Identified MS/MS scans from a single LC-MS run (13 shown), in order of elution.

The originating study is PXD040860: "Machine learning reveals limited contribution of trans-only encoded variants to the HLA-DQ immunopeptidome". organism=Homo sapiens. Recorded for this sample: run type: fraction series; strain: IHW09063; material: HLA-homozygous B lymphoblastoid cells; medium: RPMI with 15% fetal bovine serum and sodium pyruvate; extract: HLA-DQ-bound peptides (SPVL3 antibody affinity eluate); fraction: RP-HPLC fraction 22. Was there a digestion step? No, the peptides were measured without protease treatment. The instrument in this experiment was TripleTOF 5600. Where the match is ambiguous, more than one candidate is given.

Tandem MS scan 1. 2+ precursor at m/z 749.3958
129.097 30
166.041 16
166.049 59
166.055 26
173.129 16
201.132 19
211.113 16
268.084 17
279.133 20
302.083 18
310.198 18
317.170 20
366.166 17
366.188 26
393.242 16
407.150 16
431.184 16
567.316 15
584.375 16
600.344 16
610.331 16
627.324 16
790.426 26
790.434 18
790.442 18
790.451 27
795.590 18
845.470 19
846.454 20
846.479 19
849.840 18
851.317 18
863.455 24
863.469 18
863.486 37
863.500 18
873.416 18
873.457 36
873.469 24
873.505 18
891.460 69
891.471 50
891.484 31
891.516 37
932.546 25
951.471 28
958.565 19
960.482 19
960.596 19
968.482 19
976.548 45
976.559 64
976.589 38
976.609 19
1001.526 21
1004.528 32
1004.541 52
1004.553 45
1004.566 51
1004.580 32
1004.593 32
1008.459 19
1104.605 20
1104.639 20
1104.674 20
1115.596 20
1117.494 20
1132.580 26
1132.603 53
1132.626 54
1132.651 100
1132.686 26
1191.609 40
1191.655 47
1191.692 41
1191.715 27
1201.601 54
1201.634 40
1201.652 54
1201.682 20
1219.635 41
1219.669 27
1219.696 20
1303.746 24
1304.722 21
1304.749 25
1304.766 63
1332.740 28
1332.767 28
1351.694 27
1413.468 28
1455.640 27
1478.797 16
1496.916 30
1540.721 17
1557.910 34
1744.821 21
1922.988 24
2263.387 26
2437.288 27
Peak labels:
166.055: y1
279.133: y2
366.166: y3
790.426: b7
891.471: b8
1004.553: b9
1132.603: b10
1219.635: b11
610.331: b11^2
1332.740: b12
211.113: b2-17
310.198: b3-17
873.457: b8-18
1115.596: b10-17
1201.634: b11-18
863.469: a8
976.559: a9
1104.605: a10
1191.655: a11
1304.722: a12
Candidates: {"RAVVYSNTIQSIM[Oxidation]": "99%"}

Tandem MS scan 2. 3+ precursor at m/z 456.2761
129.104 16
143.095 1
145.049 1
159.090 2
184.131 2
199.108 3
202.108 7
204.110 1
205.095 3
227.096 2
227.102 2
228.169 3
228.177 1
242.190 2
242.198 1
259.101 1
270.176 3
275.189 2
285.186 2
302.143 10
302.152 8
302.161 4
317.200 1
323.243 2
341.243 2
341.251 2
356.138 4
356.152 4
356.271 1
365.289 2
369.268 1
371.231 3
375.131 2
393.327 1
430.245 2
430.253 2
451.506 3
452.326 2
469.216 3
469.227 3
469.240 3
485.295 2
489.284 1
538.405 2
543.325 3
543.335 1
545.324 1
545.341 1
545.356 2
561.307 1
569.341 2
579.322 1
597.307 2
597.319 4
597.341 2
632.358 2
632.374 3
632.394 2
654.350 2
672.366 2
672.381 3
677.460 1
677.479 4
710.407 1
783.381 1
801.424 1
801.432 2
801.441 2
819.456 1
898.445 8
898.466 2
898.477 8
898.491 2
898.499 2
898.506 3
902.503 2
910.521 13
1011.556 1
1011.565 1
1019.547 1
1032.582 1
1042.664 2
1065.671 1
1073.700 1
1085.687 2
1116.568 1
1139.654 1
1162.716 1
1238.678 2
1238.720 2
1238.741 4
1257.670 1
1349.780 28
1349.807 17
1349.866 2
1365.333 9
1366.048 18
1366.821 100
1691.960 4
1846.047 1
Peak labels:
205.095: y1
302.152: y2
430.245: y3
543.325: y4
672.366: y5
801.424: y6
898.466: y7
1011.556: y8
1139.654: y9
1238.720: y10
228.169: b2
356.271: b3
1065.671: b9
1162.716: b10
654.350: y5-18
783.381: y6-18
561.307: y9-18^2
452.326: b4-17
275.189: b5-17^2
1366.821: precursor
159.090: immonium W
Candidates: {"KVKIPEELKPW": "90%"}

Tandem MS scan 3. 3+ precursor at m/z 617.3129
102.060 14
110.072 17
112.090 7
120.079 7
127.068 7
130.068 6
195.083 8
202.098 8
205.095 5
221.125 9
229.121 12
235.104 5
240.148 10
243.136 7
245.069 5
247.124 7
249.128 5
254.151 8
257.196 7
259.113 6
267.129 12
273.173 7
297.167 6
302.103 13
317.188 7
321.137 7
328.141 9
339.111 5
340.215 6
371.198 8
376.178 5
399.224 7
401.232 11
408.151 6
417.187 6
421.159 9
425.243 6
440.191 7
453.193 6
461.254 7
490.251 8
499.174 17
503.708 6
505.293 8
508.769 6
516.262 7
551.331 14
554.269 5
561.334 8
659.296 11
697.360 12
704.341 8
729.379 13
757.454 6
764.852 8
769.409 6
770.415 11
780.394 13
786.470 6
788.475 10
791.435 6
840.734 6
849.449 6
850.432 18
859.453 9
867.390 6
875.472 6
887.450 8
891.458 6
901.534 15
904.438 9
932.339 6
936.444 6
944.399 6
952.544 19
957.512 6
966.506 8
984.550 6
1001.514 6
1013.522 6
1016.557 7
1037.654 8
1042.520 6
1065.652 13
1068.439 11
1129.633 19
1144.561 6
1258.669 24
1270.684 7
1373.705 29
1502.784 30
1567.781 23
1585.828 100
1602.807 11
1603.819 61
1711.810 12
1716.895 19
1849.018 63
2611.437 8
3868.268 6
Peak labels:
247.124: y2
788.475: b6
901.534: b7
1016.557: b8
508.769: b8^2
1129.633: b9
1258.669: b10
1373.705: b11
1502.784: b12
1603.819: b13
1716.895: b14
229.121: y2-18
770.415: b6-18
1065.652: b9-64
1585.828: b13-18
850.432: b14-17^2
112.090: immonium R-17
Candidates: {"RKKM[Oxidation]DLIDLEDETID": "99%"}

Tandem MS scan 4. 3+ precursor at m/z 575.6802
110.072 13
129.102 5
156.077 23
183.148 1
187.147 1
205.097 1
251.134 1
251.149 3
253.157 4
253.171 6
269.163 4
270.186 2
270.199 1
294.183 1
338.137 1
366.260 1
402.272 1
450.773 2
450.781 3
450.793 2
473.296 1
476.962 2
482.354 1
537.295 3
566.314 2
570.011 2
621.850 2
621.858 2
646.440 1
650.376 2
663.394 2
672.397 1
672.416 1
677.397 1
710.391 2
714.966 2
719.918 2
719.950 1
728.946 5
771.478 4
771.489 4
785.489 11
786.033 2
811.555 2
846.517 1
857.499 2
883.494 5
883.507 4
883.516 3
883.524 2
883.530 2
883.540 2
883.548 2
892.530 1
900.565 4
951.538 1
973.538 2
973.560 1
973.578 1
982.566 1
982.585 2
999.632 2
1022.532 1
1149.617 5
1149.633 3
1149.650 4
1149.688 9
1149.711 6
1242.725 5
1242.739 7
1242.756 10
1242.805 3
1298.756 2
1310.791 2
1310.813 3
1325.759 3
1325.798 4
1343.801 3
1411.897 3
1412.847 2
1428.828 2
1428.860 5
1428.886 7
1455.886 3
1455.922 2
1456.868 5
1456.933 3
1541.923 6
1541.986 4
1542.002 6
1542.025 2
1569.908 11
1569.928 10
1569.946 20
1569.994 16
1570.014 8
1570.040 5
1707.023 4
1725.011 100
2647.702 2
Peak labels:
156.077: y1
269.163: y2
1455.886: y12
270.186: b2
482.354: b4
785.489: b6
900.565: b7
450.773: b7^2
999.632: b8
1242.725: b10
621.858: b10^2
1343.801: b11
672.397: b11^2
1456.868: b12
728.946: b12^2
1569.946: b13
251.149: y2-18
253.171: b2-17
366.260: b3-17
883.516: b7-17
982.585: b8-17
1325.759: b11-18
663.394: b11-18^2
719.918: b12-18^2
1428.886: a12
570.011: precursor-17^3
1725.011: precursor
110.072: immonium H
Candidates: {"IRLVFRDVKDTILH": "99%"}

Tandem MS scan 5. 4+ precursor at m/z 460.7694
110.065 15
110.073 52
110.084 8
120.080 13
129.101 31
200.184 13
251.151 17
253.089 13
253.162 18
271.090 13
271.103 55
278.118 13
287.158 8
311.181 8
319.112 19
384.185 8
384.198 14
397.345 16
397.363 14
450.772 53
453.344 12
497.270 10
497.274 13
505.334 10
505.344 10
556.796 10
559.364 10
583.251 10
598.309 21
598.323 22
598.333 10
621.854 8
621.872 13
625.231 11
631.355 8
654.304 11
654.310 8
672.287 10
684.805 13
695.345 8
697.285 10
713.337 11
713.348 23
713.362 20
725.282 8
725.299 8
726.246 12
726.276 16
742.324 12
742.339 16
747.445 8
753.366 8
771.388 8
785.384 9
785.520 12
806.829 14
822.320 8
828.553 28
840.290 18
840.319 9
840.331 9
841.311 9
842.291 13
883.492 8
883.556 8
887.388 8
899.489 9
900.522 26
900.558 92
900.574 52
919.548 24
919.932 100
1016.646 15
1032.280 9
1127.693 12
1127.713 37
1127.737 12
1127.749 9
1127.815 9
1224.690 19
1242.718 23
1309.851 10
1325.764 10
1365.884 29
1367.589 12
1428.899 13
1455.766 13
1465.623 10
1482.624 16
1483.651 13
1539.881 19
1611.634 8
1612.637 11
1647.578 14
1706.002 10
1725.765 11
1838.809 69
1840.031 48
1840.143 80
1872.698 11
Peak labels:
271.103: y2
384.185: y3
497.270: y4
598.323: y5
713.348: y6
785.520: b6
900.558: b7
450.772: b7^2
1127.713: b9
1242.718: b10
621.872: b10^2
253.089: y2-18
695.345: y6-18
253.162: b2-17
883.492: b7-17
1224.690: b10-18
1325.764: b11-18
1840.031: precursor
110.073: immonium H
120.080: immonium F
Candidates: {"IRLVFRDVKDTILHD": "99%"}

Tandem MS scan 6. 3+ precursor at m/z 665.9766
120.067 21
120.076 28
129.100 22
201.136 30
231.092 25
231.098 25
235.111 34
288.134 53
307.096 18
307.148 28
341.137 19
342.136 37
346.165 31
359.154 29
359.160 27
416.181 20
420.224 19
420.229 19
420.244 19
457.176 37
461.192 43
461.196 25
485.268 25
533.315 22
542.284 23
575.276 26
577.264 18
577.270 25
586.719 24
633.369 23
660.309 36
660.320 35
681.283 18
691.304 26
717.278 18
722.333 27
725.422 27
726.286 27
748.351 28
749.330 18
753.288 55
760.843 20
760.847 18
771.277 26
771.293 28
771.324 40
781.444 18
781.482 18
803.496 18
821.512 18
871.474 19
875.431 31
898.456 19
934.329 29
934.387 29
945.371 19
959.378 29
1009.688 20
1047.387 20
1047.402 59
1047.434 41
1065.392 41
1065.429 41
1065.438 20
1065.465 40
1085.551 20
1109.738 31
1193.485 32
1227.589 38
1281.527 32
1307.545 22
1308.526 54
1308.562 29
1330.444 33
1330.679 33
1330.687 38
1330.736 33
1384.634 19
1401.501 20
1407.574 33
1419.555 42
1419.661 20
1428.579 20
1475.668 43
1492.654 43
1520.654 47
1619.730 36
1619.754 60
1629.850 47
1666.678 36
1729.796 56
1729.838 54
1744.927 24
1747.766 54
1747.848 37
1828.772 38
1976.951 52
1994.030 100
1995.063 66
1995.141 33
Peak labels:
120.067: y1
235.111: b2
771.293: b6
934.329: b7
1065.392: b8
1193.485: b9
1308.526: b10
1520.654: b12
760.843: b12^2
1619.730: b13
1747.766: b14
231.098: y2-18
359.154: y3-18
753.288: b6-18
1047.387: b8-18
1729.796: b14-18
1492.654: a12
660.309: precursor-17^3
Candidates: {"HPEEYDYMKDIVVQET": "99%"}

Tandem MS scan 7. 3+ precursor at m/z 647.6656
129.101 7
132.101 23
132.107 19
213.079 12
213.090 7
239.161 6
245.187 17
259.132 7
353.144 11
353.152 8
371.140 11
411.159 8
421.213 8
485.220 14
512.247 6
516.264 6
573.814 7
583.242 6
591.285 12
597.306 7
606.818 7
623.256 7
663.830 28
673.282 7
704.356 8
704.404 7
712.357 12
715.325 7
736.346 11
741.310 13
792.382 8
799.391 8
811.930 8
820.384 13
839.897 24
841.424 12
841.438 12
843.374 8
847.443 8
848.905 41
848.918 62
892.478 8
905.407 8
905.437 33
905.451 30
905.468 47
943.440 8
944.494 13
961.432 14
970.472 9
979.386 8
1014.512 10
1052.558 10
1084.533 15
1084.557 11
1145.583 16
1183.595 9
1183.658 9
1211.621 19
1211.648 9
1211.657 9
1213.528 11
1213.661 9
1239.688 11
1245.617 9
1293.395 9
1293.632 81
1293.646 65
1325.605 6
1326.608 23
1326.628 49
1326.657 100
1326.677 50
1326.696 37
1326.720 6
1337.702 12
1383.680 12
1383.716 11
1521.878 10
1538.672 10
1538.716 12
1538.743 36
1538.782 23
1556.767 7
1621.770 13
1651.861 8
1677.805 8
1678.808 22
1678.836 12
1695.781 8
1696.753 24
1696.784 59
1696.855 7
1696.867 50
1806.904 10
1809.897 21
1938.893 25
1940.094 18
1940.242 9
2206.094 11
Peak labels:
132.101: y1
245.187: y2
623.256: b5
736.346: b6
892.478: b7
1211.621: b10
1326.657: b11
663.830: b11^2
712.357: b12^2
1538.716: b13
820.384: b14^2
1696.784: b15
848.905: b15^2
1809.897: b16
905.437: b16^2
597.306: y6-18
841.424: y15-17^2
1621.770: b14-18
1678.808: b15-18
839.897: b15-18^2
Candidates: {"IENEHIRATFDPDTGLL": "99%"}

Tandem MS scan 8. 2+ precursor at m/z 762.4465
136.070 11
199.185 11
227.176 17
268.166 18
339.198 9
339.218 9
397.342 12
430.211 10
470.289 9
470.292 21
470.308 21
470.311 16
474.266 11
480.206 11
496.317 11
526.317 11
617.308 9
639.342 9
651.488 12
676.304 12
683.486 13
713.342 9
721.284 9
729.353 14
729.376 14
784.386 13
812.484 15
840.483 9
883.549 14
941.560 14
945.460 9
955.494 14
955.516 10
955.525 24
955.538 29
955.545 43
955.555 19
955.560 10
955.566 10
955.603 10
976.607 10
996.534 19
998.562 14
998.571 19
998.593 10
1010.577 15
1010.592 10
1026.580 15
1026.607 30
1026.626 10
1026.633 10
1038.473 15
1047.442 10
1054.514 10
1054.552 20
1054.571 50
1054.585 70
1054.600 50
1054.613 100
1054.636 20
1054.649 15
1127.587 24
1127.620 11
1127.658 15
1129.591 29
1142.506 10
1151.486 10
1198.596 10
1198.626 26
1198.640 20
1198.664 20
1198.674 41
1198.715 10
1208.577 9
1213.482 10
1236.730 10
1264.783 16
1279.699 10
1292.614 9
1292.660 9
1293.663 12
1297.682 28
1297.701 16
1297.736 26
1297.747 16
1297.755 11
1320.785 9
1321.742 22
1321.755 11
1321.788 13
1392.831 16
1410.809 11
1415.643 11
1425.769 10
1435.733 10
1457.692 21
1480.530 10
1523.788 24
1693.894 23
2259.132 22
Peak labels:
470.292: y5
941.560: y9
998.562: y10
1127.620: y11
1198.640: y12
1297.701: y13
1410.809: y14
227.176: b2
526.317: b5
840.483: b8
955.525: b9
1054.585: b10
1321.742: b13
1392.831: b14
1279.699: y13-18
199.185: a2
1026.580: a10
Candidates: {"ILVAEGTRDVPIGAI": "99%"}

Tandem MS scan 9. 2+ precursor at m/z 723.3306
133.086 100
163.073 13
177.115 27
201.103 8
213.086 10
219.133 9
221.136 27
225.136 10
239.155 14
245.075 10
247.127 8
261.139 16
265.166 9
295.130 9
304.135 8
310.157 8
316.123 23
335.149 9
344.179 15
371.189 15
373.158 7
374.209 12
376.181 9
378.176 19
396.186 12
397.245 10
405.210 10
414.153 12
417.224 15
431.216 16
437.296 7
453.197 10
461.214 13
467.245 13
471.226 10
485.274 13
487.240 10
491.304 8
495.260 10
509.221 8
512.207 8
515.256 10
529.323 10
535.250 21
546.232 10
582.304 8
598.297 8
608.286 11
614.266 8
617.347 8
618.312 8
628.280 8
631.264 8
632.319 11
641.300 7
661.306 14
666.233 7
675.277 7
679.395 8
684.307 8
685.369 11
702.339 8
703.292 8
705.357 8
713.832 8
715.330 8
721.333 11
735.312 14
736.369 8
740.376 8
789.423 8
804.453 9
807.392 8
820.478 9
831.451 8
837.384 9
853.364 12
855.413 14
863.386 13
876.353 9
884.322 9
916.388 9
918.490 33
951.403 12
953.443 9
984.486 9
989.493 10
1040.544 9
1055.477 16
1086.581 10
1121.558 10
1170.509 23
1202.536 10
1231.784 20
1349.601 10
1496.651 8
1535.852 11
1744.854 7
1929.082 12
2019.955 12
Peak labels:
163.073: y2
951.403: y10
396.186: b3
495.260: b4
582.304: b5
740.376: b7
855.413: b8
1055.477: b10
1170.509: b11
373.158: y4-18
378.176: b3-18
837.384: b8-18
221.136: a2
Candidates: {"FTFVSSADAEDLSG": "90%"}

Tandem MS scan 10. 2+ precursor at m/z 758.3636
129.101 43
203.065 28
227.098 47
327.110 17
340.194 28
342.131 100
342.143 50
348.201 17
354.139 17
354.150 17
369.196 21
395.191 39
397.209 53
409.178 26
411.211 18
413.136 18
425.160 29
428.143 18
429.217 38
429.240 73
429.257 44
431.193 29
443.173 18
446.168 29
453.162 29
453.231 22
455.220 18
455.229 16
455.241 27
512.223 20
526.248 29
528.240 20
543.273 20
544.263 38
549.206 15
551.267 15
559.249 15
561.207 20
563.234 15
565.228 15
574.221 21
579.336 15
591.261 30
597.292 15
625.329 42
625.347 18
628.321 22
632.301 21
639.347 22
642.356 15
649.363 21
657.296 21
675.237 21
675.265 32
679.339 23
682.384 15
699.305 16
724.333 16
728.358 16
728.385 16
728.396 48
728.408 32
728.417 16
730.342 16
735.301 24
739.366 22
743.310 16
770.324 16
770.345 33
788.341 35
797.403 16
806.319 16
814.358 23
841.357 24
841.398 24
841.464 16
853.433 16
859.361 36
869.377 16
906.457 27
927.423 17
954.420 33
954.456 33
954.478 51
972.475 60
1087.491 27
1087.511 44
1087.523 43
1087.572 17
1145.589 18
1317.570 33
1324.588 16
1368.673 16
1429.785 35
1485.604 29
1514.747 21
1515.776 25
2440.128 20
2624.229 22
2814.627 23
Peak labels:
429.240: y4
544.263: y5
728.385: y7
841.464: y8
203.065: b2
446.168: b4
574.221: b5
675.265: b6
788.341: b7
859.361: b8
972.475: b9
1087.491: b10
411.211: y4-18
526.248: y5-18
639.347: y6-18
428.143: b4-18
770.324: b7-18
841.357: b8-18
954.456: b9-18
342.131: DPE internal
397.209: ALDP internal
455.220: LDPE internal
Candidates: {"DSQDQTLALDPELA": "99%"}

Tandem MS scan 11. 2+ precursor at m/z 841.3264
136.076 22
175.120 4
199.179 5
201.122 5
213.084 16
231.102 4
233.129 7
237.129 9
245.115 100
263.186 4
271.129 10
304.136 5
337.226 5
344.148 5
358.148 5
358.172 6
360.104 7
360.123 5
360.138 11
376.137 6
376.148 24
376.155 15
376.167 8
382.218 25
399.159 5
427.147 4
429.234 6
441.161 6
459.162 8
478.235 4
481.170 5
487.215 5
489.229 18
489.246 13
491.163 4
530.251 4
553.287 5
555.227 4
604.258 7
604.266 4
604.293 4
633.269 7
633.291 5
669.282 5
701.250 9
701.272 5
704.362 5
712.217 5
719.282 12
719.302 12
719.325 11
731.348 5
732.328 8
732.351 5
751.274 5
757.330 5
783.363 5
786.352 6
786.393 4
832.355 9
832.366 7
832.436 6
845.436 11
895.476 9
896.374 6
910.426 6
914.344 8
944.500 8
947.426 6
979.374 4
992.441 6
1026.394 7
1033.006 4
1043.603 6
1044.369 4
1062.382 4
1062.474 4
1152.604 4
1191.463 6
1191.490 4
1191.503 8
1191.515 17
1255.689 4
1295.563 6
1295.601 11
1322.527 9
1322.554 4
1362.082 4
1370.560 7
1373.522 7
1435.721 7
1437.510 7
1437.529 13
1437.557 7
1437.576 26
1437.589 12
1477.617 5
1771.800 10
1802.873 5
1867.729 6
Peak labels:
245.115: y2
360.138: y3
213.084: b2
376.148: b3
489.229: b4
604.258: b5
719.282: b6
832.366: b7
1191.463: b10
1437.529: b12
701.272: b6-18
344.148: LDD internal
360.104: DDE internal
459.162: DDID internal
136.076: immonium Y
Candidates: {"DPYLDDIDDEMDPE": "99%"}

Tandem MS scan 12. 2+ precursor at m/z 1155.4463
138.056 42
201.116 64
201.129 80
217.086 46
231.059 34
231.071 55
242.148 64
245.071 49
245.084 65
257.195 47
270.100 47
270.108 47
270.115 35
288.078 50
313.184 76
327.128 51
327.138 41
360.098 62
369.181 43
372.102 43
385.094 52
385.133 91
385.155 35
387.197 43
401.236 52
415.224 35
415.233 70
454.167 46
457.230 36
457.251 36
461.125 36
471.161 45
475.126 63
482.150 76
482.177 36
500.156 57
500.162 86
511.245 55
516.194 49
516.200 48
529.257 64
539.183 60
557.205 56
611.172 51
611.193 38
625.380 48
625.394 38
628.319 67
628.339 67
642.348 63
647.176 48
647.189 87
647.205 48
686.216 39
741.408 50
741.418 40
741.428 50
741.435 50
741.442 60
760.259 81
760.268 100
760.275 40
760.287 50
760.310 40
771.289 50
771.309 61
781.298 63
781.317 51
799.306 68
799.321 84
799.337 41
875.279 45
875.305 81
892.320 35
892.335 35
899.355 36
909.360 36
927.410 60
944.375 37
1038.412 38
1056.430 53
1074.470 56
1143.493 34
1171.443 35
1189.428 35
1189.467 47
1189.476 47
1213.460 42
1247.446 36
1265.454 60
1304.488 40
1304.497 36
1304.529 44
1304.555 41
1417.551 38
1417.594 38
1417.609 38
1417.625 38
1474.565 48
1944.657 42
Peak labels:
327.128: b4
557.205: b6
686.216: b7
799.306: b8
1074.470: b10
1189.467: b11
1304.488: b12
1417.594: b13
1474.565: b14
875.279: y8-18
539.183: b6-18
781.298: b8-18
909.360: b9-18
1056.430: b10-18
1171.443: b11-18
771.309: a8
Candidates: {"GPGDDDEIQFDDIGDDDEDID": "90%"}

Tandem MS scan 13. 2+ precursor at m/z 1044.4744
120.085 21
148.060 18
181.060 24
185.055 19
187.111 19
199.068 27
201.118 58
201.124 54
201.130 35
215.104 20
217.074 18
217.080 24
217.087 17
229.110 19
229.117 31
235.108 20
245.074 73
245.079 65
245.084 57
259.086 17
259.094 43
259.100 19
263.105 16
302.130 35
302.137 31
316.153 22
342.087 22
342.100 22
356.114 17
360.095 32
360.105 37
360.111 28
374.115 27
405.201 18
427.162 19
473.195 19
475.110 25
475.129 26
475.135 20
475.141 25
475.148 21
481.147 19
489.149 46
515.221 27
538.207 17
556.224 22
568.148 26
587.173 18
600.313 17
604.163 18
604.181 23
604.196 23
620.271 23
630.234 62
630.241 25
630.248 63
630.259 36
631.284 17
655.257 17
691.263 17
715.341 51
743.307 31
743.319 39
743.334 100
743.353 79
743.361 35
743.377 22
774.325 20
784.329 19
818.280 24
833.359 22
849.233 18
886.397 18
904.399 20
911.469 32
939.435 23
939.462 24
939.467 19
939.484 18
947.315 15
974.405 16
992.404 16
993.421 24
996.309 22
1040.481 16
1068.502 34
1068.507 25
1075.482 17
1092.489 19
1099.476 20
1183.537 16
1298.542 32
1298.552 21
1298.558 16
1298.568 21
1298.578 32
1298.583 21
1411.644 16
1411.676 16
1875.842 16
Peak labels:
148.060: y1
630.248: b6
743.334: b7
939.462: b9
1068.502: b10
1183.537: b11
1298.552: b12
1411.644: b13
229.117: y2-18
427.162: b4-17
715.341: a7
911.469: a9
Candidates: {"DGRDGELPVEDDIDLSDVE": "90%"}